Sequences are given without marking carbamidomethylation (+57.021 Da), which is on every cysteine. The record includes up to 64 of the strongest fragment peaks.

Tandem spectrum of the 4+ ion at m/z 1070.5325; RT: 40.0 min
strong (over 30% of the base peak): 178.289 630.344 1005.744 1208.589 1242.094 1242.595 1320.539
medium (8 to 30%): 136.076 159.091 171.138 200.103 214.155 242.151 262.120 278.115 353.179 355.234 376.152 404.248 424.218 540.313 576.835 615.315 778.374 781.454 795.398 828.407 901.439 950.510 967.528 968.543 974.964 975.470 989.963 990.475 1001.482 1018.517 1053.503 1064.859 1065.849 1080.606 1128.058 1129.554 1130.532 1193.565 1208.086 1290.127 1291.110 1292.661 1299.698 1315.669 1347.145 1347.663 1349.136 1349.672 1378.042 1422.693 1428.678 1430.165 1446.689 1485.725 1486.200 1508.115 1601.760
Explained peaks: 404.248 [y4]; 630.344 [y6]; 989.963 [y18 2+]; 1128.058 [y20 2+]; 1430.165 [y25 2+]; 353.179 [b3]; 424.218 [b4]; 950.510 [b8]; 1291.110 [y23-NH3 2+]; 1347.663 [y24-H2O 2+]; 1485.725 [y26-NH3 2+]; 136.076 [imm Y]; 159.091 [imm W]
Rank 1: (-17.03)-QLQAVLQWIAASQFNVPM(+15.99)LYFMGDDDGQLEKLPEVSAK (prob. 0.40); (-17.03)-QLQAVLQW(+15.99)IAASQFNVPMLYFMGDDDGQLEKLPEVSAK (prob. 0.15)
Measured neutral mass: 4278.101 Da

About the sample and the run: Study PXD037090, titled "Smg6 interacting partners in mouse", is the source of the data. The sample analysed here came from Mus musculus. The sample: material: chromatoid body from testis; genotype: control (Smg6 floxed, Ngn3-Cre negative); extract: DDX4 immunoprecipitation (chromatoid body isolation). Enzyme used for proteolysis: trypsin. The mass spectrometer used was LTQ Orbitrap Elite, with HCD as the fragmentation method.